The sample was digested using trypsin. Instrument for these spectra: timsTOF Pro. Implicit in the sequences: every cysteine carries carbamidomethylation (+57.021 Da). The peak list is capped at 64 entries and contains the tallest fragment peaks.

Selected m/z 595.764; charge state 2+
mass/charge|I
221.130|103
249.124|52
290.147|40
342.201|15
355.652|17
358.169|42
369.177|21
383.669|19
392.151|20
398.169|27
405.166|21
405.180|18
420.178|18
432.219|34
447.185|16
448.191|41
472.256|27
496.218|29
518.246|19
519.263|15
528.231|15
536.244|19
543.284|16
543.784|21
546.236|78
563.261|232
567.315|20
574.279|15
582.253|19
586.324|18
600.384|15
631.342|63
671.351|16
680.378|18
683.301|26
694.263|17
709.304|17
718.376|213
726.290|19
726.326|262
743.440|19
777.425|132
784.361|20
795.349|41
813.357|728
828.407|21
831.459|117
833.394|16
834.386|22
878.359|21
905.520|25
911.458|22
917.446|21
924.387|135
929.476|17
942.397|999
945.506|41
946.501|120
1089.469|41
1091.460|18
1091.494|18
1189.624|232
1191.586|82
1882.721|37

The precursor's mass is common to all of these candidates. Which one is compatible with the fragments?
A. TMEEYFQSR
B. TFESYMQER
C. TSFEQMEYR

TFESYMQER, candidate B. Tally of matched b and y ions: 1 for A, 7 for B and 2 for C.

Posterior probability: 99%
Fragment assignments: a2 (221.130) | b2 (249.124) | y3 (432.219) | b4-H2O (447.185) | y4-NH3 (546.236) | y4 (563.261) | y5-NH3 (709.304) | y5 (726.326) | y6-H2O (795.349) | y6 (813.357) | y7-H2O (924.387) | y7 (942.397) | y8 (1089.469)
Apparently also in the isolation window: DKNLSLLDDR/2 at m/z 594.82, with y2 (290.147) | y5 (631.342) | y6 (718.376) | y7 (831.459) | y8 (945.506)